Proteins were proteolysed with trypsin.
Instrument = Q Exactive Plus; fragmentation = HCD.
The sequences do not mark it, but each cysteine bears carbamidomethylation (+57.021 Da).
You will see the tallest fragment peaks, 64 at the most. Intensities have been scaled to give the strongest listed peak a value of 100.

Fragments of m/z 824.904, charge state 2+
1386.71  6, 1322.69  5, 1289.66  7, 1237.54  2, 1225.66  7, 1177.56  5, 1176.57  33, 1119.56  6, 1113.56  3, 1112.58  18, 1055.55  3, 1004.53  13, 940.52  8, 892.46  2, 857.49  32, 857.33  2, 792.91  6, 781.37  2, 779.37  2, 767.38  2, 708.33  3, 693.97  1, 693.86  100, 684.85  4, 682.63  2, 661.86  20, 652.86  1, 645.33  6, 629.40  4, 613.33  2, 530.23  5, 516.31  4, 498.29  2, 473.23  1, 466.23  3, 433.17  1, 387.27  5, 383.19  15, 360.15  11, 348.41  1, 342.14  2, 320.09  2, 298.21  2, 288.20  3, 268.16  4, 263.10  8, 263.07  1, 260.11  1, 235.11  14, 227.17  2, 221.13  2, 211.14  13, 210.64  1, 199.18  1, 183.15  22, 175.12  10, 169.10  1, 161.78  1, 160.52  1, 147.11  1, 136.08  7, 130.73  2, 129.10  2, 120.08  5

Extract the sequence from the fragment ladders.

The precursor m/z of 824.904 at charge 2+ translates to a neutral mass of 1647.793 Da.

y ions, from the C-terminus, starting at water plus a proton (19.018):
y1 175.12: +156.10 = R
y2 288.20: +113.08 = L/I
y3 387.27: +99.07 = V
y4 516.31: +129.04 = E
y5 629.40: +113.09 = L/I
y7 857.49: +228.09 = a gap that could be M + P, or N + N
y8 1004.53: +147.04 = M(+15.99)
y9 1119.56: +115.03 = D
y10 1176.57: +57.01 = G
y11 1289.66: +113.09 = L/I
y12 1386.71: +97.05 = P
Subtracting the last y ion from MH+: 262.09 = a gap that could be D + F, or M + M

The b series is read from the N-terminus and starts from a proton (1.007):
b2 263.10: +262.09 = a gap that could be D + F, or M + M
b3 360.15: +97.05 = P
b4 473.23: +113.08 = L/I

These singly charged ions give only part of the sequence: [262.09 Da]PLGDM(ox)[228.09 Da]LEVLR. L is written for L/I.

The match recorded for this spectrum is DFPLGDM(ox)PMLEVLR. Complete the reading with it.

262.09 Da is DF, whose residues add up to 262.095.
228.09 Da is PM, whose residues add up to 228.093.
Its calculated mass is 1647.800 Da, and the precursor gives 1647.793.

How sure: 0.99
Peak assignments: 693.86 y12++, 1176.57 y10, 857.49 y7, 183.15 int(PL-CO), 661.86 y12-CH4SO++, 1112.58 y10-CH4SO, 383.19 int(PLGD), 235.11 a2, 1004.53 y8, 211.14 int(PL), 360.15 b3, 175.12 y1, 940.52 y8-CH4SO, 263.10 b2, 1289.66 y11, 1225.66 y11-CH4SO, 1386.71 y12, 792.91 p-CH4SO++, 645.33 y11++, 1119.56 y9, 120.08 immonium F, 530.23 int(PLGDM(ox)), 387.27 y3, 268.16 int(PLG), 516.31 y4, 684.85 y12-H2O++, 629.40 y5, 1055.55 y9-CH4SO, 288.20 y2, 320.09 int(GDM(ox)), 342.14 b3-H2O, 613.33 y11-CH4SO++, 473.23 b4, 433.17 int(LGDM(ox))